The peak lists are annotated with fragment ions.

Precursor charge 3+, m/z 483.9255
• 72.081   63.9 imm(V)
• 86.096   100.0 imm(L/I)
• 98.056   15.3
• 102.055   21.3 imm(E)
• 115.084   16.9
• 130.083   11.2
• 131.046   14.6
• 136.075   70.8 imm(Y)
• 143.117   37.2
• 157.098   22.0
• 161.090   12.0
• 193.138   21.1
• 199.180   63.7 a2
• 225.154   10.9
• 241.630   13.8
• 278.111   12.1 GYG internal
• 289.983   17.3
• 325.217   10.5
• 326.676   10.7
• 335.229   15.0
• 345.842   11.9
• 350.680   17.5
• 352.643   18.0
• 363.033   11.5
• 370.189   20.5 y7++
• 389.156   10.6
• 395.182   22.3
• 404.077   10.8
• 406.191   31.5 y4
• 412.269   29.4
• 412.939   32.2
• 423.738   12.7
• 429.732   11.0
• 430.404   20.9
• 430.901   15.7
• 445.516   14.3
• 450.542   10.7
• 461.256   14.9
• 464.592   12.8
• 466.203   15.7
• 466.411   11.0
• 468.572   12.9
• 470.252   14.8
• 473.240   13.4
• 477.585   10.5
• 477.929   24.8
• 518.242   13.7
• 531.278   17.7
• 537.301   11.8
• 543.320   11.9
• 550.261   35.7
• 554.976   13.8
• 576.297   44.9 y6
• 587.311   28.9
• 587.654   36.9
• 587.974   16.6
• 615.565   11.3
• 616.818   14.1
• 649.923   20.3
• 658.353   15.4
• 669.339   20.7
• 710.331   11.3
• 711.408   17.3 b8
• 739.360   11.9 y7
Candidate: LIGVEAAGYGLDSGK
P(correct): 60%
Neutral mass: 1448.755 Da

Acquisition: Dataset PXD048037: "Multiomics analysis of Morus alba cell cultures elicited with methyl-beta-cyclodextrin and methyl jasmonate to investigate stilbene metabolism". Organism(s): Morus alba. Sample conditions: material: suspension culture cells; extract: total protein, phenol extraction, tryptic digest. The digestion used trypsin. Spectra were acquired by CID fragmentation; the instrument was 6550 iFunnel Q-TOF LC/MS.